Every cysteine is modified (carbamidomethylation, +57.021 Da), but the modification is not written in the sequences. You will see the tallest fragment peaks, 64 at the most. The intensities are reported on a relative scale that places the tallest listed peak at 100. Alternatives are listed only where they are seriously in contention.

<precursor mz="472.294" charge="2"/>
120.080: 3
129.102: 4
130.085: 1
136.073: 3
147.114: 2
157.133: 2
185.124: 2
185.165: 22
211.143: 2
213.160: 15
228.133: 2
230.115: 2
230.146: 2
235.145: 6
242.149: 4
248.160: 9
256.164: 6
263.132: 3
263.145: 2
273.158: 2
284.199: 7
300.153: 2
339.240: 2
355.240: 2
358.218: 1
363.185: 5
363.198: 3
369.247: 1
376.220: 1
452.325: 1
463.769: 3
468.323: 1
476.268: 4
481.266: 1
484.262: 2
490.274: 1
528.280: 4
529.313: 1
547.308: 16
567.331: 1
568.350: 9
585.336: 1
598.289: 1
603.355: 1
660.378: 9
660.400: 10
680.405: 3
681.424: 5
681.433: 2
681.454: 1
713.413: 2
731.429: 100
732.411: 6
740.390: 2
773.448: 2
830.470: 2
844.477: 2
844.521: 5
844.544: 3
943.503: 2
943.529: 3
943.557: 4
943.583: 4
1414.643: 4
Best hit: VIAIALDTK
Match probability: 0.99
Formula: C43H78N10O13
Calculated mass: 942.5750 Da
Explained intensity: 64%
Backbone bonds with an ion: 8 of 8
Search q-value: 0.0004
Protein: Pyruvate kinase (A0A0K0E804)
Organism: Strongyloides stercoralis
Fragment assignments: {"129.102": "y1-H2O", "130.085": "y1-NH3", "147.114": "y1", "185.165": "a2", "213.160": "b2", "230.146": "y2-H2O", "248.160": "y2", "256.164": "int AIA", "284.199": "b3", "300.153": "int ALD", "363.185": "y3", "369.247": "int IAIA", "468.323": "b5", "476.268": "y4", "547.308": "y5", "660.400": "y6", "713.413": "y7-H2O", "731.429": "y7", "844.521": "y8", "943.583": "precursor"}

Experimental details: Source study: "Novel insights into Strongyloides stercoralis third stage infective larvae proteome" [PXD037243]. The analysed material came from Strongyloides stercoralis. Sample details: material: infective third-stage larvae (iL3); time: 3 days agar plate culture; extract: RapiGest SF in TEAB lysate, tryptic digest. The protein sample was treated with trypsin for digestion. What were the spectra measured on? TripleTOF 5600.